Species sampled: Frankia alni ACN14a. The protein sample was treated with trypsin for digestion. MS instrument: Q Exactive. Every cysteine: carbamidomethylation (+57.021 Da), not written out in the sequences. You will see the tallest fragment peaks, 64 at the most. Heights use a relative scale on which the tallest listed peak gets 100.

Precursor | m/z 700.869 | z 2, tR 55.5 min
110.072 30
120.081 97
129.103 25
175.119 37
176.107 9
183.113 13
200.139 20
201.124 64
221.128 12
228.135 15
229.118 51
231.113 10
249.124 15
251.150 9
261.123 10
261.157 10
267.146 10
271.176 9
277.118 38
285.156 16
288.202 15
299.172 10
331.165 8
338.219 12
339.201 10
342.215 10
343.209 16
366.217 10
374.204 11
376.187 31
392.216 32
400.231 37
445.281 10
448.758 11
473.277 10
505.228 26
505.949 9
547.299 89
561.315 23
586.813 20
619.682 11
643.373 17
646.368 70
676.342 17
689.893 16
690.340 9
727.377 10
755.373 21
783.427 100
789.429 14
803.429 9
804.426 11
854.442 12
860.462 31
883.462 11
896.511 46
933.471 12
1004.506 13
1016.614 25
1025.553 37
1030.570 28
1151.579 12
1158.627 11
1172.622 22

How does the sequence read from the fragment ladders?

Precursor at m/z 700.869 and 2+, hence neutral mass 1399.723 Da.

From the C-terminus, the y series, with water plus one proton (19.018) as its origin:
y1 175.119: +156.101 = R
y3 343.209: +168.090 = possibly A + P (order not shown)
y4 400.231: +57.022 = G
y5 547.299: +147.068 = F
y6 646.368: +99.069 = V
y7 783.427: +137.059 = H
y8 896.511: +113.084 = L/I
y9 1025.553: +129.042 = E
y10 1172.622: +147.069 = F
Difference between MH+ and the last y ion: 228.11 = possibly D + L/I, or E + V, or M + P (order not shown)

Beginning at a proton (1.007), read the b ions from the N-terminus:
b2 229.118: +228.111 = possibly D + L/I, or E + V, or M + P (order not shown)
b3 376.187: +147.069 = F
b4 505.228: +129.041 = E
b6 755.373: +250.145 = possibly H + L/I (order not shown)
b7 854.442: +99.069 = V

The steps fix (228.111 Da)FELHVFG(168.090 Da)R, where a mass stands for residues that they leave open. Leu and Ile weigh the same, so both are written L.

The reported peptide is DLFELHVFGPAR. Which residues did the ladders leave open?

228.111 = DL (calculated 228.111)
168.090 = PA (calculated 168.090)
Total: 1399.725 Da calculated, 1399.723 Da from the precursor.

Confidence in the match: almost certain, 99%
Labelled peaks: {"175.119": "y1", "343.209": "y3", "400.231": "y4", "547.299": "y5", "646.368": "y6", "783.427": "y7", "392.216": "y7^2", "896.511": "y8", "448.758": "y8^2", "1025.553": "y9", "1172.622": "y10", "586.813": "y10^2", "229.118": "b2", "376.187": "b3", "505.228": "b4", "755.373": "b6", "854.442": "b7", "201.124": "a2", "727.377": "a6", "249.124": "internal FE-CO", "251.150": "internal LH", "261.157": "internal LF", "277.118": "internal FE", "110.072": "immonium H", "120.081": "immonium F"}